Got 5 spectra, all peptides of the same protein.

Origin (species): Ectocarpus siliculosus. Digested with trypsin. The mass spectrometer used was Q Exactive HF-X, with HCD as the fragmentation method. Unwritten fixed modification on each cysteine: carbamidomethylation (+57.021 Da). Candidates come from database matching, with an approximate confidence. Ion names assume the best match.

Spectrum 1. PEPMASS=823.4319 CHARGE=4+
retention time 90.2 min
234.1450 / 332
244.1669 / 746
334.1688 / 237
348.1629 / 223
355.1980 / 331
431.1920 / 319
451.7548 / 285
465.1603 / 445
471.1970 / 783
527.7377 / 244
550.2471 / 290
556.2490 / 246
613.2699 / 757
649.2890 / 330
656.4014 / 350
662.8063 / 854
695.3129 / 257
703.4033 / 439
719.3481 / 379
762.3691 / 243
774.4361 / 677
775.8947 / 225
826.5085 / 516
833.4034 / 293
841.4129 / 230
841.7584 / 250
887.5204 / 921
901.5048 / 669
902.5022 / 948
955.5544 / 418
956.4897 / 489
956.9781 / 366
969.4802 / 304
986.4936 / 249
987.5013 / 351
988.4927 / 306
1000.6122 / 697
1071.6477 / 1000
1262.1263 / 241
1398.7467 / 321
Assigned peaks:
mz,ion
244.1669,y2+
348.1629,b6++
355.1980,y3-H2O+
471.1970,b8++
527.7377,b9++
556.2490,b10++
613.2699,b11++
656.4014,y6+
662.8063,b12++
695.3129,b6+
719.3481,b13++
775.8947,b14++
826.5085,y8+
833.4034,b15++
841.4129,b23+++
955.5544,y9+
988.4927,b18-H2O++
1398.7467,y13+
Ranking: {"GREQSHMDLGNVLLDKVTNDLEGLALVEPK": 0.99}

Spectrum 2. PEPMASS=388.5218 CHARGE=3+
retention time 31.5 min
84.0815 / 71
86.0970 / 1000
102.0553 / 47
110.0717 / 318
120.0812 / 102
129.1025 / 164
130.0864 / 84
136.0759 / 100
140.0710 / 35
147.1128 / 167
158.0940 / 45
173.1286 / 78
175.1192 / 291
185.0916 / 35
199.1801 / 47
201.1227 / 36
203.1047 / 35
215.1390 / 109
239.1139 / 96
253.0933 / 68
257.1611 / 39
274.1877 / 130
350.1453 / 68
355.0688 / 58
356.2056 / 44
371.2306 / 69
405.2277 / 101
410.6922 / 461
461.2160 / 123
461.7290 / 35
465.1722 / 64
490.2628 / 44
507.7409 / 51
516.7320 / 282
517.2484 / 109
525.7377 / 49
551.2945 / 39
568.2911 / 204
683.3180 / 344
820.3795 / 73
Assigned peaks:
mz,ion
86.0970,imm L/I
102.0553,imm E
110.0717,imm H
136.0759,imm Y
158.0940,y1-NH3+
175.1192,y1+
215.1390,a2+
239.1139,int TH
253.0933,int HD
257.1611,y2-NH3+
274.1877,y2+
405.2277,y3+
410.6922,y6++
461.2160,y7++
516.7320,y8-H2O++
525.7377,y8++
568.2911,y4+
683.3180,y5+
820.3795,y6+
Ranking: {"IETHDYMVR": 0.99}

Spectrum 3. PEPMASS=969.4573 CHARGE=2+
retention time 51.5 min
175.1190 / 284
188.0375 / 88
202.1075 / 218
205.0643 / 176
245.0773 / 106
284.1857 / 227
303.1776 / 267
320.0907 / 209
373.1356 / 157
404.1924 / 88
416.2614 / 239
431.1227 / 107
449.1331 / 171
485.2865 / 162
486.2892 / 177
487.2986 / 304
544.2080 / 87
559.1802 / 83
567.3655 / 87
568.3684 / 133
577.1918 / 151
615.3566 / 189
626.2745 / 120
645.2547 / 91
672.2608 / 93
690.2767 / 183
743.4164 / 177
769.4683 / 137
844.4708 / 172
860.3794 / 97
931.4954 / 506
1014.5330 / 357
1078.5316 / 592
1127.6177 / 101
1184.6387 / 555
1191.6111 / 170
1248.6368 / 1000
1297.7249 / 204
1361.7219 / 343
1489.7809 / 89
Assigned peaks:
mz,ion
175.1190,y1+
205.0643,b2+
245.0773,int DE
303.1776,y2+
320.0907,b3+
373.1356,int DEQ
416.2614,y3+
431.1227,b4-H2O+
449.1331,b4+
487.2986,y4+
559.1802,b5-H2O+
577.1918,b5+
615.3566,y5+
626.2745,b6-CH4SO+
672.2608,b6-H2O+
690.2767,b6+
743.4164,y6+
844.4708,y7+
860.3794,b8+
931.4954,y8+
1014.5330,y9-CH4SO+
1078.5316,y9+
1127.6177,y10-CH4SO+
1184.6387,y11-CH4SO+
1191.6111,y10+
1248.6368,y11+
1297.7249,y12-CH4SO+
1361.7219,y12+
1489.7809,y13+
Ranking: {"GM(+15.99)DEQLGIM(+15.99)STQQALQR": 0.99}

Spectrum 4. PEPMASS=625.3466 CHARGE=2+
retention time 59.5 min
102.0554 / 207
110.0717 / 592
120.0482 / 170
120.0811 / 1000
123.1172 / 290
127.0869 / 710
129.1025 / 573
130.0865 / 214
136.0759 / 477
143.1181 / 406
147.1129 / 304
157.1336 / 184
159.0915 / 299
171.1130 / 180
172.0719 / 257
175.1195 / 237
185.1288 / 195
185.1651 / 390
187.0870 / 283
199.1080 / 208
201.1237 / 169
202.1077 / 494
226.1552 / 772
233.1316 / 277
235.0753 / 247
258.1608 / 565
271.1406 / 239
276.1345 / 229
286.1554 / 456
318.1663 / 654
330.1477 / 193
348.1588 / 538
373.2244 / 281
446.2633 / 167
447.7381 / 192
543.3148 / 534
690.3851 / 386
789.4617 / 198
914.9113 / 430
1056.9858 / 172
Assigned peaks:
mz,ion
102.0554,y1-H2O+
120.0811,imm F
201.1237,b2+
318.1663,y3+
330.1477,b3-H2O+
348.1588,b3+
373.2244,int FPK
446.2633,y4+
543.3148,y5+
690.3851,y6+
789.4617,y7+
Ranking: {"LSM(+15.99)IVFPKPTT": 0.99}

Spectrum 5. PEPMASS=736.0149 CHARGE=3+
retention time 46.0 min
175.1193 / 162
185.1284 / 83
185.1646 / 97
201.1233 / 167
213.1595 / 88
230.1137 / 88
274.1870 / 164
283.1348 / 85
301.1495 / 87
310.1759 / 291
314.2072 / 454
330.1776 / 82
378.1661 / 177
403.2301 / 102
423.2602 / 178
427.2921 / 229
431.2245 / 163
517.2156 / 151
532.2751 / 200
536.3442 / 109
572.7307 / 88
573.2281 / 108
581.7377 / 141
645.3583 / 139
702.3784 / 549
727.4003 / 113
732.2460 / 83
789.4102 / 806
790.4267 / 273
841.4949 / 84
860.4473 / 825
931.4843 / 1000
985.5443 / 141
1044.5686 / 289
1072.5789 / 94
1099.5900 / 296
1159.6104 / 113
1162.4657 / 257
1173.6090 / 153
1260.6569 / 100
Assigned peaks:
mz,ion
175.1193,y1+
185.1284,int IA
230.1137,int AAS
274.1870,y2+
330.1776,b4+
403.2301,y3+
431.2245,b5+
517.2156,b10++
532.2751,y4+
572.7307,b11-H2O++
573.2281,b11-NH3++
581.7377,b11++
645.3583,y5+
702.3784,y6+
732.2460,int PDM(+15.99)NEE
789.4102,y7+
860.4473,y8+
931.4843,y9+
1044.5686,y10+
1162.4657,b11+
1173.6090,y11+
Ranking: {"GGSKTPDM(+15.99)NEEIAASGIEEVR": 0.99}

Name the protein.
Translation initiation factor IF-3 (Esi_0070_0072, D8LS76).

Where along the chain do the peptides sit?
GGSKTPDMNEEIAASGIEEVR (112-132), GMDEQLGIMSTQQALQR (139-155), IETHDYMVR (212-220), GREQSHMDLGNVLLDKVTNDLEGLALVEPK (242-271), LSMIVFPKPTT (278-288).

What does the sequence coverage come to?
The protein has 288 residues and they cover 88 of them (31%).